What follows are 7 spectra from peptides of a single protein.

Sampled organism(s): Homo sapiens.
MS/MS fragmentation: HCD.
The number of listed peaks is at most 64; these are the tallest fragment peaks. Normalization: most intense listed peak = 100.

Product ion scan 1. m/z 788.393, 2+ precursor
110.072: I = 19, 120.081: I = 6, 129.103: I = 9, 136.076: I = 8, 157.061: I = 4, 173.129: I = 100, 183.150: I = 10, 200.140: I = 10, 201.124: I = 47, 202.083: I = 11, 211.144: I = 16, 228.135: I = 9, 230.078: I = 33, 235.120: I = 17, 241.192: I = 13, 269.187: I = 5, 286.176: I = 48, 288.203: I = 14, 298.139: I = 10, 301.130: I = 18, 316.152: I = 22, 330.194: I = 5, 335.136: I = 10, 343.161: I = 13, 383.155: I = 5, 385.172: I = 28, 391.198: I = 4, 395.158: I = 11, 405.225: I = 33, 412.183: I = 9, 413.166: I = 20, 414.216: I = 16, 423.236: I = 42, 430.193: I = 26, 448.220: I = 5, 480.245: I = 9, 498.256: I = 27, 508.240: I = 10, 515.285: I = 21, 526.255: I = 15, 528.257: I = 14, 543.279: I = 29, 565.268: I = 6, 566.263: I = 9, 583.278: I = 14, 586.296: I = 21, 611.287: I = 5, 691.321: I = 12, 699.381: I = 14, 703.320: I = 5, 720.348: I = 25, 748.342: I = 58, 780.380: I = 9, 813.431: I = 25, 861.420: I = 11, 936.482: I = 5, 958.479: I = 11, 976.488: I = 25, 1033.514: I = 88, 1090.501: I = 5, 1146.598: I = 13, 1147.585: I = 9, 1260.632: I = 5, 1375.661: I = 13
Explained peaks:
- y3, 286.176
- y4, 423.236
- y5, 586.296
- y6, 699.381
- y7, 813.431
- y8, 976.488
- y9, 1033.514
- y10, 1146.598
- y11, 1260.632
- y12, 1375.661
- b2, 201.124
- b3, 316.152
- b4, 430.193
- b5, 543.279
- y4-H2O, 405.225
- b3-H2O, 298.139
- b4-H2O, 412.183
- b4-NH3, 413.166
- b5-NH3, 526.255
- b6-NH3, 583.278
- a2, 173.129
- a5, 515.285
- int. PL-CO, 183.150
- int. NL-CO, 200.140
- int. DN-CO, 202.083
- int. PL, 211.144
- int. NL, 228.135
- int. DN, 230.078
- int. HP, 235.120
- int. YH, 301.130
- int. GYN, 335.136
- int. LDN, 343.161
- int. YNL, 391.198
- int. LYH, 414.216
- int. NLGY, 448.220
- int. NLYH, 528.257
- immonium H, 110.072
- immonium Y, 136.076
Suggested sequence: SLDNLGYNLYHPLG - high

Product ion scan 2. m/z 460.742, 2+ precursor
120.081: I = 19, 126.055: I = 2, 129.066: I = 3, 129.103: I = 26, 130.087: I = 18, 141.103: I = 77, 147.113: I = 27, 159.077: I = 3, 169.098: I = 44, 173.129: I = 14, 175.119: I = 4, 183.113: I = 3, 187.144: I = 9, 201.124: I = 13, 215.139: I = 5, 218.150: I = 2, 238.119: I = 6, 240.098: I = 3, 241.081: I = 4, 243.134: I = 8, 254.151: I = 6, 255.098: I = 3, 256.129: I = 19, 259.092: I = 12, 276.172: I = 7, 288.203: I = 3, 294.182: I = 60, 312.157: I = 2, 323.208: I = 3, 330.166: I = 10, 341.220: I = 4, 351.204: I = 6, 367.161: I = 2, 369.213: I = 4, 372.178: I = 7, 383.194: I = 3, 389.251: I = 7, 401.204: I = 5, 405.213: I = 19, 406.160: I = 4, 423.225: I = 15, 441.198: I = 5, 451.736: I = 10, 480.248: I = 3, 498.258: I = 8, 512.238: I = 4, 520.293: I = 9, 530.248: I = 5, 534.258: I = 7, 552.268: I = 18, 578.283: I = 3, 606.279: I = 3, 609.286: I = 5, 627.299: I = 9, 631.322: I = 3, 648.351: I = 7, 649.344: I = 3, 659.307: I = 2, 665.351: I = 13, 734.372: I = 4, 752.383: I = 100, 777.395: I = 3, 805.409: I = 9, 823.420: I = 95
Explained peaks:
- y1, 147.113
- y2, 294.182
- y3, 423.225
- y4, 552.268
- y5, 665.351
- y6, 752.383
- y7, 823.420
- b2, 169.098
- b3, 256.129
- b4, 369.213
- b5, 498.258
- b6, 627.299
- y1-H2O, 129.103
- y1-NH3, 130.087
- y2-H2O, 276.172
- y3-H2O, 405.213
- y4-H2O, 534.258
- y6-H2O, 734.372
- y7-H2O, 805.409
- b3-H2O, 238.119
- b4-H2O, 351.204
- b5-H2O, 480.248
- b6-H2O, 609.286
- a2, 141.103
- a4, 341.220
- p-H2O++, 451.736
- int. AS, 159.077
- int. SL-CO, 173.129
- int. SL-H2O, 183.113
- int. SL, 201.124
- int. LE-CO, 215.139
- int. EE-H2O, 241.081
- int. LE, 243.134
- int. EE, 259.092
- int. SLE-H2O, 312.157
- int. SLE, 330.166
- int. LEE, 372.178
- int. ASLE, 401.204
- int. EEF, 406.160
- immonium F, 120.081
Suggested sequence: PASLEEFK - high

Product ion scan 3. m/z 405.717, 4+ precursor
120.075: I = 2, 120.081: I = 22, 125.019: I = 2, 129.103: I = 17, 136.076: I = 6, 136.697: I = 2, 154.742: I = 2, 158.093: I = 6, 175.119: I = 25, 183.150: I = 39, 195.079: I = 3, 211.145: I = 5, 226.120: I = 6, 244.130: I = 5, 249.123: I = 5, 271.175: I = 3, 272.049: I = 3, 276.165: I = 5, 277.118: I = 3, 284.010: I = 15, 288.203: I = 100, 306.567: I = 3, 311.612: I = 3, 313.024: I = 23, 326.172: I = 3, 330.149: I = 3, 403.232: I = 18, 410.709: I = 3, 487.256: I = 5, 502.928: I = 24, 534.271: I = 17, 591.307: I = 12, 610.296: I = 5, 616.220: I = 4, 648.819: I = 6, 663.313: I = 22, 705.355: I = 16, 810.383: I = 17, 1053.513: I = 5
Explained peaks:
- y1, 175.119
- y2, 288.203
- y3, 403.232
- y4, 534.271
- y5, 663.313
- y6, 810.383
- y8, 1053.513
- y9++, 591.307
- y10++, 648.819
- y11++, 705.355
- y12+++, 502.928
- b2, 211.145
- y1-NH3, 158.093
- y2-NH3, 271.175
- a2, 183.150
- int. DK, 244.130
- int. FE-CO, 249.123
- int. FE, 277.118
- int. PLD, 326.172
- immonium F, 120.081
Suggested sequence: LPLDKDKFEMDLR - high

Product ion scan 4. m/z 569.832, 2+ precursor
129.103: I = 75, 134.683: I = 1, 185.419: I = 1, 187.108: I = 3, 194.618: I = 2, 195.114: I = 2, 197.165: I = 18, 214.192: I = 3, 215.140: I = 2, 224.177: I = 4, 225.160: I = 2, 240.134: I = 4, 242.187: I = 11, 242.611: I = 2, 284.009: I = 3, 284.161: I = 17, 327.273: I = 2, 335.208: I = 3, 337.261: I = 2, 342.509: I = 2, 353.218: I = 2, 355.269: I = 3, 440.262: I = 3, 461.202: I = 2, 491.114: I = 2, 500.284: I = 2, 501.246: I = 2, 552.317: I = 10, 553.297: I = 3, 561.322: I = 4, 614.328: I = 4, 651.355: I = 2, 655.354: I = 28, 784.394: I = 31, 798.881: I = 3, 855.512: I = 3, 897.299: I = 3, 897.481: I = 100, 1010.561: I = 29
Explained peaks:
- y2, 187.108
- y3, 284.161
- y4, 440.262
- y6, 655.354
- y7, 784.394
- y8, 897.481
- y9, 1010.561
- b2, 242.187
- b3, 355.269
- b7, 855.512
- b2-H2O, 224.177
- b2-NH3, 225.160
- b3-H2O, 337.261
- a2, 214.192
- a3, 327.273
- p-NH3++, 561.322
- int. PP, 195.114
- int. ESQR, 501.246
Suggested sequence: KILESQRPPA - high

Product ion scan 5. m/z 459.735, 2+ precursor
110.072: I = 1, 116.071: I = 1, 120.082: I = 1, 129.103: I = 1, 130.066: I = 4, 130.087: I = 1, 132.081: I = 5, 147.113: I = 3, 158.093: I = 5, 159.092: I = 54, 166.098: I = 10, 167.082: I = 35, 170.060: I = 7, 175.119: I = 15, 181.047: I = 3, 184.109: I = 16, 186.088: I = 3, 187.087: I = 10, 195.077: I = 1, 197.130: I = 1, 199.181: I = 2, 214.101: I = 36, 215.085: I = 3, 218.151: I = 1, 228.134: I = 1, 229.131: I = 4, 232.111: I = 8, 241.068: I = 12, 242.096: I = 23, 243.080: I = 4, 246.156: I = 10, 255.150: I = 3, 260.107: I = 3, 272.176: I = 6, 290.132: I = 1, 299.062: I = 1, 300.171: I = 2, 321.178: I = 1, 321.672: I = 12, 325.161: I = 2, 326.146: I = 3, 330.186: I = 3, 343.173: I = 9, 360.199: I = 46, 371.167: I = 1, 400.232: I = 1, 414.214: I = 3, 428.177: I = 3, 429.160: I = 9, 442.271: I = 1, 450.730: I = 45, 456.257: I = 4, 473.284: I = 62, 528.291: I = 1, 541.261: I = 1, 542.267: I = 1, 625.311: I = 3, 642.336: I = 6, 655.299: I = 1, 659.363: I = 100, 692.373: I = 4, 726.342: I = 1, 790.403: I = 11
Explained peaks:
- y1, 175.119
- y2, 246.156
- y3, 360.199
- y4, 473.284
- y5, 659.363
- y5++, 330.186
- y6, 790.403
- b2, 260.107
- y1-NH3, 158.093
- y2-NH3, 229.131
- y3-NH3, 343.173
- y4-NH3, 456.257
- y5-NH3, 642.336
- y5-NH3++, 321.672
- b2-H2O, 242.096
- b2-NH3, 243.080
- b3-H2O, 428.177
- b3-NH3, 429.160
- b4-H2O, 541.261
- b5-H2O, 655.299
- b6-H2O, 726.342
- a2, 232.111
- p-H2O++, 450.730
- int. NA, 186.088
- int. LN, 228.134
- int. WL-CO, 272.176
- int. WL, 300.171
- int. WLN, 414.214
- immonium W, 159.092
Suggested sequence: QMWLNAR - high

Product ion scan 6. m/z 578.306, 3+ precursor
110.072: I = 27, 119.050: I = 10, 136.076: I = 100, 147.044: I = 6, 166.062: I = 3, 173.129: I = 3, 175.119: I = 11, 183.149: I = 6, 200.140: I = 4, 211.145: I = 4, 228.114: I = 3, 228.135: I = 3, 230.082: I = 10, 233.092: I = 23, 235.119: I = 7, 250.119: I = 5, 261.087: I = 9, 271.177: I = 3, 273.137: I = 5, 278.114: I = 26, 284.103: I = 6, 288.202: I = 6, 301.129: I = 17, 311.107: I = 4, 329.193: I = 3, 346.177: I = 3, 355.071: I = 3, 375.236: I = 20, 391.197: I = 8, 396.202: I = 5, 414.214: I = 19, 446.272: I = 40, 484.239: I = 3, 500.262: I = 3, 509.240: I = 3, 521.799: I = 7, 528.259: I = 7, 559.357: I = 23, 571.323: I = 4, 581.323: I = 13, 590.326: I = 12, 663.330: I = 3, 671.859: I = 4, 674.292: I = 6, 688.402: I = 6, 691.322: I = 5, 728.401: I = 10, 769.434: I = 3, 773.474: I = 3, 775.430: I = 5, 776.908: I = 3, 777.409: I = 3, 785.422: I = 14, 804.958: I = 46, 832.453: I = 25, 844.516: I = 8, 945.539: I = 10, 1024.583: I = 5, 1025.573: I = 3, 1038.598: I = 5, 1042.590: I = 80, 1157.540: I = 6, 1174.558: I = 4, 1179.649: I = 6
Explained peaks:
- y1, 175.119
- y2, 288.202
- y3, 375.236
- y4, 446.272
- y5, 559.357
- y6, 688.402
- y7, 775.430
- y8, 832.453
- y9, 945.539
- y10, 1042.590
- y10++, 521.799
- y11, 1179.649
- y11++, 590.326
- y12++, 671.859
- y13++, 728.401
- y14++, 785.422
- b2, 278.114
- b3, 391.197
- b5, 691.322
- b10, 1174.558
- y2-NH3, 271.177
- y10-H2O, 1024.583
- y11-H2O++, 581.323
- y14-NH3++, 776.908
- b2-NH3, 261.087
- b5-NH3, 674.292
- a2, 250.119
- a5, 663.330
- int. PL-CO, 183.149
- int. NL-CO, 200.140
- int. PL, 211.145
- int. NL, 228.135
- int. HP, 235.119
- int. YH-CO, 273.137
- int. YH, 301.129
- int. LYH, 414.214
- int. PLGSE, 484.239
- int. NLYH, 528.259
- immonium H, 110.072
- immonium Y, 136.076
- y14-NH3++ M+1, 777.409
Suggested sequence: YNLYHPLGSELASIR - high

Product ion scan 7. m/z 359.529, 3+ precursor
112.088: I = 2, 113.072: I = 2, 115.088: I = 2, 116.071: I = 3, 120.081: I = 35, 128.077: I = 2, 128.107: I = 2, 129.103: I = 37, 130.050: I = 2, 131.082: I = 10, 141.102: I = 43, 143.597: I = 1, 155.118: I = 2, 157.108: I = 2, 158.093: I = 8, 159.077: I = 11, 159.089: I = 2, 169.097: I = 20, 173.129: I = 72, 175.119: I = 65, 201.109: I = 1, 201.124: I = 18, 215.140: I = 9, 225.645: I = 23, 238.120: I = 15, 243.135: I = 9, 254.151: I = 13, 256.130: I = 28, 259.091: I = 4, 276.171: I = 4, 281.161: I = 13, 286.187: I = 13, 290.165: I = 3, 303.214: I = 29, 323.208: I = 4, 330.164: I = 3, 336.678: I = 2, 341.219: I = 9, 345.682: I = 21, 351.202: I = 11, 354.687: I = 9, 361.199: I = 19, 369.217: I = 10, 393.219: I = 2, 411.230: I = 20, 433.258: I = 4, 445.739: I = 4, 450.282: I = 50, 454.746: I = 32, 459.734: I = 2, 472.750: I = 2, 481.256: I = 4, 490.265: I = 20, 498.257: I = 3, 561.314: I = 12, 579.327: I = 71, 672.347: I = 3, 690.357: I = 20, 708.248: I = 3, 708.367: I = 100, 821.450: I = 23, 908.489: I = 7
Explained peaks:
- y1, 175.119
- y2, 303.214
- y3, 450.282
- y3++, 225.645
- y4, 579.327
- y4++, 290.165
- y5, 708.367
- y5++, 354.687
- y6, 821.450
- y6++, 411.230
- y7, 908.489
- y7++, 454.746
- y8++, 490.265
- b2, 169.097
- b3, 256.130
- b4, 369.217
- b5, 498.257
- y1-H2O, 157.108
- y1-NH3, 158.093
- y2-NH3, 286.187
- y2-NH3++, 143.597
- y3-NH3, 433.258
- y4-H2O, 561.314
- y4-H2O++, 281.161
- y5-H2O, 690.357
- y5-H2O++, 345.682
- y7-H2O++, 445.739
- y8-H2O++, 481.256
- b3-H2O, 238.120
- b4-H2O, 351.202
- a2, 141.102
- a4, 341.219
- int. AS-CO, 131.082
- int. AS, 159.077
- int. SL-CO, 173.129
- int. SL, 201.124
- int. LE-CO, 215.140
- int. LE, 243.135
- int. EE, 259.091
- int. FK, 276.171
- int. SLE, 330.164
- immonium R-NH3, 112.088
- immonium F, 120.081
Suggested sequence: PASLEEFKR - high

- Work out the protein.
  Plasmalemma vesicle-associated protein (PLVAP, Q9BX97).

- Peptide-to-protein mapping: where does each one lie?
  QMWLNAR (100-106), LPLDKDKFEMDLR (226-238), SLDNLGYNLYHPLG (249-262), YNLYHPLGSELASIR (255-269), PASLEEFK (415-422), PASLEEFKR (415-423), KILESQRPPA (424-433).

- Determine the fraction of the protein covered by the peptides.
  Of the 442 residues in the protein, the peptides cover 60, or 14%.